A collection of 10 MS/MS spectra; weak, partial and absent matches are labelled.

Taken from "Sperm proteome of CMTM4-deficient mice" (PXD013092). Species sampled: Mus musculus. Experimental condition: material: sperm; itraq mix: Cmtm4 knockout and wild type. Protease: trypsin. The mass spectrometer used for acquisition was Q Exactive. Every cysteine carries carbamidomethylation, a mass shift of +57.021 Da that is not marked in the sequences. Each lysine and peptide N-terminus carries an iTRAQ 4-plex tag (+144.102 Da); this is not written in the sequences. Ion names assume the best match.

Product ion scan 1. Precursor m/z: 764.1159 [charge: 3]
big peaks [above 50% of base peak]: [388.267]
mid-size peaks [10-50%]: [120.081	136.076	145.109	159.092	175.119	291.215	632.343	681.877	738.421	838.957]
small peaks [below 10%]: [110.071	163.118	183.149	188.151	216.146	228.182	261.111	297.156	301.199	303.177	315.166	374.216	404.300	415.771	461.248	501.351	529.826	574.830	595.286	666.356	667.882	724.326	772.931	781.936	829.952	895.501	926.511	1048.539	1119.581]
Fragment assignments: -
Putative IDs: none found
Precursor neutral mass: 2289.326 Da

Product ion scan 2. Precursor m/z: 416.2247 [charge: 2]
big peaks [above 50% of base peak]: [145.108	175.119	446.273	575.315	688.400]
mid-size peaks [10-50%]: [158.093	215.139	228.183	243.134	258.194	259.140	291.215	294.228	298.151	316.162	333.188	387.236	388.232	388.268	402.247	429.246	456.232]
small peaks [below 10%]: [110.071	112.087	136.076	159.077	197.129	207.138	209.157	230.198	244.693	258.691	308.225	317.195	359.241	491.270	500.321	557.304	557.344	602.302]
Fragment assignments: -
Putative IDs: no peptide assigned
Precursor neutral mass: 830.435 Da

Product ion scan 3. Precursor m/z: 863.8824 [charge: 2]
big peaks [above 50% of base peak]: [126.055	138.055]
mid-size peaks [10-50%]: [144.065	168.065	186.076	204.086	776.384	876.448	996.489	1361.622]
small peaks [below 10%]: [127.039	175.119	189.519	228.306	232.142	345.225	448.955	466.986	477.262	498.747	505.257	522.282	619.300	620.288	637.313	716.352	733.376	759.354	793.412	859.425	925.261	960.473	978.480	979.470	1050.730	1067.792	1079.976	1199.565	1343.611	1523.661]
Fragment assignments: -
Putative IDs: unknown
Precursor neutral mass: 1725.750 Da

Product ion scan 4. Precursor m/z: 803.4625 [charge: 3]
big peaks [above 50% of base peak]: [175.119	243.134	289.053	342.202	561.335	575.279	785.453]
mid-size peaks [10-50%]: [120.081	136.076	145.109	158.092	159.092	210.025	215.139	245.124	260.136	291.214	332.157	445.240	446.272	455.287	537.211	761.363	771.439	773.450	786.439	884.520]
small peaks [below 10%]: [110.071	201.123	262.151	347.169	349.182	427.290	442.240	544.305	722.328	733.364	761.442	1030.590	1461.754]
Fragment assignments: -
Putative IDs: unknown
Precursor neutral mass: 2407.366 Da

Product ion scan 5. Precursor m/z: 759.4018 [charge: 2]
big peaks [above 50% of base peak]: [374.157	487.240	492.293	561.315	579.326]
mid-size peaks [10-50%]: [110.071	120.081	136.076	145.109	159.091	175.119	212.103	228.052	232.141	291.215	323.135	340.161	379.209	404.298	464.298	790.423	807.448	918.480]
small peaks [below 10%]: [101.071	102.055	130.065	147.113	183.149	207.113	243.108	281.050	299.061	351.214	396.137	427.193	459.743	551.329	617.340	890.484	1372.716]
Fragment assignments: -
Putative IDs: no confident match
Precursor neutral mass: 1516.789 Da

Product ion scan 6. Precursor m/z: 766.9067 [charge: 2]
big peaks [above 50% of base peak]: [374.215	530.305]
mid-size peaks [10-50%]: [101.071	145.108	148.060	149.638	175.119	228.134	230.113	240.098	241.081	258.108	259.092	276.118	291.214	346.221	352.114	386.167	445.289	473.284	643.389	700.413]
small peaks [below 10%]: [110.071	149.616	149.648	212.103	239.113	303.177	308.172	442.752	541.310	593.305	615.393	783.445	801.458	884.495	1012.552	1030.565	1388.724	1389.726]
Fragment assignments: -
Putative IDs: no peptide assigned
Precursor neutral mass: 1531.799 Da

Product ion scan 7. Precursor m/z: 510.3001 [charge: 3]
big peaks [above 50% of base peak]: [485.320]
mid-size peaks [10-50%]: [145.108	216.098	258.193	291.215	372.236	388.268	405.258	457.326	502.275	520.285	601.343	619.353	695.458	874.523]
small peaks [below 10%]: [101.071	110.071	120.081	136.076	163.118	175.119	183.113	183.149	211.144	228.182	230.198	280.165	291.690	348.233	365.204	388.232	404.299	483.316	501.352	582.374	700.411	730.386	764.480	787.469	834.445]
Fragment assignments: 120.081 imm(F); 145.108 whole tag; 230.198 a1; 258.193 b1; 291.215 y1; 405.258 b2; 764.480 y5
Putative IDs:
1) LFSICRFVAK	45%
Precursor neutral mass: 1527.878 Da

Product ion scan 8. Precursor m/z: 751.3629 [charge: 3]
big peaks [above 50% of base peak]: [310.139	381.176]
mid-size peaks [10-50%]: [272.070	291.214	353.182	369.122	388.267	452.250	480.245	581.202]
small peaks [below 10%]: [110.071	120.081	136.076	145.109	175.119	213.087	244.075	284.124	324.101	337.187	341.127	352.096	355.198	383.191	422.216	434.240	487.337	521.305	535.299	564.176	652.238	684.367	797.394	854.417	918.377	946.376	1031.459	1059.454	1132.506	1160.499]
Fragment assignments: -
Putative IDs: unassigned
Precursor neutral mass: 2251.067 Da

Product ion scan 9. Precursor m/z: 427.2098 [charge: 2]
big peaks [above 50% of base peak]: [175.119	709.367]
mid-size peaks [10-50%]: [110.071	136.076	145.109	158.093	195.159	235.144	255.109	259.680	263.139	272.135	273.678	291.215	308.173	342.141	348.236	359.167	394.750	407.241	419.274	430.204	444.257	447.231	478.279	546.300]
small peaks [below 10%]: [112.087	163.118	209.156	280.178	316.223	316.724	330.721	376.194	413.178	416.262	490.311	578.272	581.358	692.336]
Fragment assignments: 112.087 imm(R-NH3); 145.109 whole tag; 158.093 y1-NH3; 175.119 y1
Putative IDs:
1) SSDTSGR	25%
Precursor neutral mass: 852.405 Da

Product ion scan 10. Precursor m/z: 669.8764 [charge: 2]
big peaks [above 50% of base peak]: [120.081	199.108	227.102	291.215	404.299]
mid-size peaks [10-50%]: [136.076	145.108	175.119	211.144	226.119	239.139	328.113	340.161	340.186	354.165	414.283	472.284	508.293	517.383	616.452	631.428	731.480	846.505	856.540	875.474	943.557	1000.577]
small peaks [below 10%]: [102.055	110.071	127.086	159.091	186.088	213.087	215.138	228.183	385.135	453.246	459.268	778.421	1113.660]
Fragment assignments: -
Putative IDs: not identified
Precursor neutral mass: 1337.738 Da